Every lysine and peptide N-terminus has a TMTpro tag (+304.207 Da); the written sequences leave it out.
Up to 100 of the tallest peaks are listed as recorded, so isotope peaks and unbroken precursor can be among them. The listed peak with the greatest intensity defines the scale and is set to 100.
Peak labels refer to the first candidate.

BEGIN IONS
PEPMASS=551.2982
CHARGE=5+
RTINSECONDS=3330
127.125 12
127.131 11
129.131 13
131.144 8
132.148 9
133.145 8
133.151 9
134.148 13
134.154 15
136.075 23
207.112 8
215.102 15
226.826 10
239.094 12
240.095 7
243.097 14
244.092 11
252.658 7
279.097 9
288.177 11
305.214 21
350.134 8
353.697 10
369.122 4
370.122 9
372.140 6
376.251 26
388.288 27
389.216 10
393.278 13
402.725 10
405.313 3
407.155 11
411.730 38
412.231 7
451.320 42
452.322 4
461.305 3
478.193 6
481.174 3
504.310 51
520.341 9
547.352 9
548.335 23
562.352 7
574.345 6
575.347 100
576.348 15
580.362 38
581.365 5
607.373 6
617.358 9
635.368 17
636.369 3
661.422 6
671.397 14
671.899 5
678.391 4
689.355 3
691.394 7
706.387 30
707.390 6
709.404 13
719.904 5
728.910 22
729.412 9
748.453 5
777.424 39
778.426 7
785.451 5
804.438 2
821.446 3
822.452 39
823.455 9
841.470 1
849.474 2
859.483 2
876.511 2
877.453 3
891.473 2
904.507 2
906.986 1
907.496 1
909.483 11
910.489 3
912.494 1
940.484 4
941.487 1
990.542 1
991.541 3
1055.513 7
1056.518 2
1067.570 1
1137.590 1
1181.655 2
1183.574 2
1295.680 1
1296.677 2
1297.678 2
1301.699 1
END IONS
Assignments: 451.320 (y1+ +K) | 580.362 (y2+ +E) | 709.404 (y3+ +E) | 822.452 (y4+ +P(ox)) | 411.730 (y4++) | 909.483 (y5+ +S) | 671.397 (y6++ +K) | 728.910 (y7++ +D) | 785.451 (y8++ +I) | 849.474 (y9++ +Q) | 906.986 (y10++ +D) | 376.251 (b1+ +A) | 504.310 (b2+ +Q) | 575.347 (b3+ +A) | 706.387 (b4+ +M) | 777.424 (b5+ +A) | 940.484 (b6+ +Y) | 1055.513 (b7+ +D) | 1183.574 (b8+ +Q) | 562.352 (y2-H2O+) | 691.394 (y3-H2O+) | 804.438 (y4-H2O+) | 402.725 (y4-H2O++) | 891.473 (y5-H2O+) | 719.904 (y7-H2O++) | 689.355 (b4-NH3+) | 547.352 (a3+) | 678.391 (a4+) | 912.494 (a6+) | 215.102 (internal-P(ox)E-CO) | 243.097 (internal-P(ox)E) | 244.092 (internal-DQ) | 279.097 (internal-YD) | 350.134 (internal-AYD) | 372.140 (internal-P(ox)EE) | 407.155 (internal-YDQ) | 478.193 (internal-AYDQ) | 481.174 (internal-MAYD) | 520.341 (internal-KS) | 548.335 (internal-DK) | 617.358 (internal-DKS-H2O) | 635.368 (internal-DKS) | 661.422 (internal-IDK) | 748.453 (internal-IDKS) | 136.075 (Imm-Y) | 305.214 (cleaved tag) | 127.125 (tag reporter) | 127.131 (tag reporter) | 129.131 (tag reporter) | 131.144 (tag reporter) | 132.148 (tag reporter) | 133.145 (tag reporter) | 133.151 (tag reporter) | 134.148 (tag reporter) | 134.154 (tag reporter) | 412.231 (y4++ iso1) | 452.322 (y1+ iso1) | 576.348 (b3+ iso1) | 581.365 (y2+ iso1) | 636.369 (internal-DKS iso1) | 671.899 (y6++ iso1) | 707.390 (b4+ iso1) | 729.412 (y7++ iso1) | 778.426 (b5+ iso1) | 823.455 (y4+ iso1) | 910.489 (y5+ iso1) | 941.487 (b6+ iso1) | 1056.518 (b7+ iso1)
ID: AQAMAYDQIDKSP(ox)EEK
Conf.: very high, 99%
Mods: oxidation on P13; Theoretical neutral mass: 2751.4571 Da; Precursor error: -0.9 ppm; Intensity explained: 84%; Cleavages seen: 15 of 15; Protein's organism: Bdellovibrio bacteriovorus; Measured neutral mass: 2751.455 Da; Order taken from the database: none

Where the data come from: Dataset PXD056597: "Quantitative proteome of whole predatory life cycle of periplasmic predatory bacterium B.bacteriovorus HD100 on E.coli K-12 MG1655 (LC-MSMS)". Sample source (organism): Bdellovibrio bacteriovorus HD100. Sample conditions: strain: HD100 and K-12 MG1655; material: cell pellet; genotype: wild type; medium: Ca/HEPES buffer. Protease: trypsin. Tandem mass spectra were obtained on Orbitrap Fusion Lumos.